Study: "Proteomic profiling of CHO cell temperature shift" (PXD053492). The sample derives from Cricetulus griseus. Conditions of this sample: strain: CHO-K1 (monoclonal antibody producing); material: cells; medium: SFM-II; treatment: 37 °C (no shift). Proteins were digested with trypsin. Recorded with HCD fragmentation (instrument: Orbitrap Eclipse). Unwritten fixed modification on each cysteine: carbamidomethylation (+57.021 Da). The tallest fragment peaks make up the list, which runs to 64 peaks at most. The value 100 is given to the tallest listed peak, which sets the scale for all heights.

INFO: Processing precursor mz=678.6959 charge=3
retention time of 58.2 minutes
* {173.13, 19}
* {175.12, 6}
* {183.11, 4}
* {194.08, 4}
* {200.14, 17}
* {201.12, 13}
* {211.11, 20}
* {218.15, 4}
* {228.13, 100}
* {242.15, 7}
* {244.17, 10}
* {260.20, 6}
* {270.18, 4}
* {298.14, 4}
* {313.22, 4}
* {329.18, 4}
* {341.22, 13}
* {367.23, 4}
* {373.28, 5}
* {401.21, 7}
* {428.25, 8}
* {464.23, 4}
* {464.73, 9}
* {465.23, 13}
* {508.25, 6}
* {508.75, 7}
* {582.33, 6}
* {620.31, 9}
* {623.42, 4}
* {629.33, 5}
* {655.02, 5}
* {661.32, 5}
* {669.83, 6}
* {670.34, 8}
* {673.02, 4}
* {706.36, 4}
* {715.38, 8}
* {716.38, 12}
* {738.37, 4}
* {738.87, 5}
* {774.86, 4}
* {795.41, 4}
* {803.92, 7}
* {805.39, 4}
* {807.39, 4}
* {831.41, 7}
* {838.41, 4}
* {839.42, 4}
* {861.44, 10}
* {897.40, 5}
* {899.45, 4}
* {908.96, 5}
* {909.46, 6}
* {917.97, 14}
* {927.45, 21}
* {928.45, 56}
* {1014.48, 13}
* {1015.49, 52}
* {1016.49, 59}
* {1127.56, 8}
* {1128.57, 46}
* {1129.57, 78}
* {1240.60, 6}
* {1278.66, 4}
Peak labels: {"260.20": "y2+ +LK", "373.28": "y3+ +L", "623.42": "y5+ +HL", "582.33": "y10++", "1278.66": "y11+ +D", "803.92": "y14++ +SLQ", "861.44": "y15++ +D", "917.97": "y16++ +L", "655.02": "y17+++ +K", "200.14": "b2+ +AK", "313.22": "b3+ +L", "428.25": "b4+ +D", "774.86": "b14++", "831.41": "b15++ +L", "795.41": "y14-NH3++", "908.96": "y16-H2O++", "909.46": "y16-NH3++", "183.11": "b2-NH3+", "673.02": "prec-NH3+++"}
Possible sequences: {"AKLDSLQDTGMNHHLLLK": "90%"}
Modifications: none
Formula: C88H148N26O27S
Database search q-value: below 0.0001
Order taken from the database: S5-Q7, T9-H13, L17-K18
Further peaks fit a co-eluting peptide: VQISPDSGGLPER, charge 2, m/z 677.85; its peaks: y1+ 175.12, b2+ 228.13, b3+ 341.22, y3+ 401.21, y7+ 715.38, y9+ 927.45, y10+ 1014.48, y11+ 1127.56